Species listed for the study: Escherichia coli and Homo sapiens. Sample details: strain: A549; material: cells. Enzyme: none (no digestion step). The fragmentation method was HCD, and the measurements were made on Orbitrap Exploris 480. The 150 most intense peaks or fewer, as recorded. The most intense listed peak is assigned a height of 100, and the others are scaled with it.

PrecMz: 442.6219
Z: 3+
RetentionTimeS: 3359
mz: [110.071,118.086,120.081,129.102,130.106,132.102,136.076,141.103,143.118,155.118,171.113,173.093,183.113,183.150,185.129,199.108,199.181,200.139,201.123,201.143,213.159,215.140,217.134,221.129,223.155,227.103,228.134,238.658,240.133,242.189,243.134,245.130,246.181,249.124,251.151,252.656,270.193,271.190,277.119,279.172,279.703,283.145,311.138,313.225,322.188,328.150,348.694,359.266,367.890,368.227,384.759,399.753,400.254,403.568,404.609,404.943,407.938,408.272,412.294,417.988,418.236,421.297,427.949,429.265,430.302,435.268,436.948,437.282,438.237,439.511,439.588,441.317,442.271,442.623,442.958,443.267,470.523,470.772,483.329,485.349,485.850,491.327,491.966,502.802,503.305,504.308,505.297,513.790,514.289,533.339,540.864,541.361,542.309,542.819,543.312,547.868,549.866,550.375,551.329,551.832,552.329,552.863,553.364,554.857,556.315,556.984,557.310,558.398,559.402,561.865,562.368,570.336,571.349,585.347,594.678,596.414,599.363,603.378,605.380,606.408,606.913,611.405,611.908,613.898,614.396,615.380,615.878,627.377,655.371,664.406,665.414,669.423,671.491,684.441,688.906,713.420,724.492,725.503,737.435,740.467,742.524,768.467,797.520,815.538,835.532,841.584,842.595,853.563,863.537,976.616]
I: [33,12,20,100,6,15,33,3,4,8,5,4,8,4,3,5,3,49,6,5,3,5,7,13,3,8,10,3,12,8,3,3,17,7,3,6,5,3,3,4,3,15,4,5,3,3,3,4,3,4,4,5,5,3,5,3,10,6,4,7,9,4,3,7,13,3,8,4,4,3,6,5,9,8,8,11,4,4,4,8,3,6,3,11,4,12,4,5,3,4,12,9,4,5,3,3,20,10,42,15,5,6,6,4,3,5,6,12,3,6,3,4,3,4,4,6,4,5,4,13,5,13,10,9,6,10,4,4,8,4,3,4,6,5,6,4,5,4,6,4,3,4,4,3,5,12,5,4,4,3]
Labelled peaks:
| m/z | ion |
|---|---|
| 118.086 | y1 +V |
| 246.181 | y2 +K |
| 359.266 | y3 +L |
| 430.302 | y4 +A |
| 558.398 | y5 +K |
| 279.703 | y5(2+) |
| 671.491 | y6 +L |
| 841.584 | y8 +GL |
| 421.297 | y8(2+) |
| 485.349 | y9(2+) +K |
| 549.866 | y10(2+) +E |
| 606.408 | y11(2+) +L |
| 404.609 | y11(3+) |
| 228.134 | b2 +NL |
| 655.371 | b6 |
| 768.467 | b7 +L |
| 412.294 | y4-18 |
| 271.190 | y5-17(2+) |
| 540.864 | y10-18(2+) |
| 200.139 | a2 |
| 740.467 | a7 |
| 436.948 | prec-17(3+) |
| 442.623 | prec(3+) |
| 313.225 | int. LKA |
| 441.317 | int. KALK |
| 201.143 | a2+i |
| 404.943 | y11(3+)+i |
| 437.282 | prec-17(3+)+i |
| 442.958 | prec(3+)+i |
| 485.850 | y9(2+)+i |
| 541.361 | y10-18(2+)+i |
| 559.402 | y5+i |
| 606.913 | y11(2+)+i |
| 842.595 | y8+i |
Sequence: NLEKGLLKALKV
Reliability: 0.99
Competing matches: -
Elemental formula: C61H112N16O16
Mass error: -0.3 ppm
Matched intensity: 26%
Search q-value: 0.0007
Protein: Chloride intracellular channel protein 1 (CLIC1, O00299)
Position in protein: 128-139
Species: Homo sapiens
Precursor neutral mass: 1324.844 Da